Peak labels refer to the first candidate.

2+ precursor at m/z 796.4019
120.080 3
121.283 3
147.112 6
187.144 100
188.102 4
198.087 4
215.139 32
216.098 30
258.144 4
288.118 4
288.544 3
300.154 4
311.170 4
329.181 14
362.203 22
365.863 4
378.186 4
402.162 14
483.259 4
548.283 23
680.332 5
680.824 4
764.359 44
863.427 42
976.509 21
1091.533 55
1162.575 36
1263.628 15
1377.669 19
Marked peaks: [(147.112, "y1"), (362.203, "y3"), (548.283, "y4"), (764.359, "y6"), (863.427, "y7"), (976.509, "y8"), (1091.533, "y9"), (1162.575, "y10"), (1263.628, "y11"), (1377.669, "y12"), (215.139, "b2"), (329.181, "b3"), (258.144, "y2-NH3"), (680.332, "y12-H2O²⁺"), (680.824, "y12-NH3²⁺"), (311.170, "b3-H2O"), (483.259, "b5-H2O"), (187.144, "a2"), (188.102, "internal NT-CO"), (198.087, "internal NT-H2O"), (216.098, "internal NT"), (288.118, "internal TAD"), (300.154, "internal ADI"), (402.162, "internal NTAD")]
Peptide: TLNTADIVSEWSQK
How sure: 0.99
Modifications: none
Chemical formula: C69H110N18O25
Theoretical neutral mass: 1590.7890 Da
Intensity explained: 97%
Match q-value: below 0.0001
Neutral mass: 1590.789 Da
Stretches of unproven order: T1-L2, S9-E10, S12-Q13

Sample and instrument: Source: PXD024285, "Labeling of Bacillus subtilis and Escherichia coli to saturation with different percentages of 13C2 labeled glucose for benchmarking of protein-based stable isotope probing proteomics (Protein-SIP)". The study covers Escherichia coli and Bacillus subtilis subsp. subtilis 6051-HGW. Experimental condition: strain: ATCC 6051; material: cells; medium: Bacillus minimal medium with glucose; treatment: glucose-2-13C labeling; dose: 0% 13C2 glucose (natural abundance). enzyme=trypsin. Mass spectrometer: Q Exactive Plus. Fragmentation method: HCD.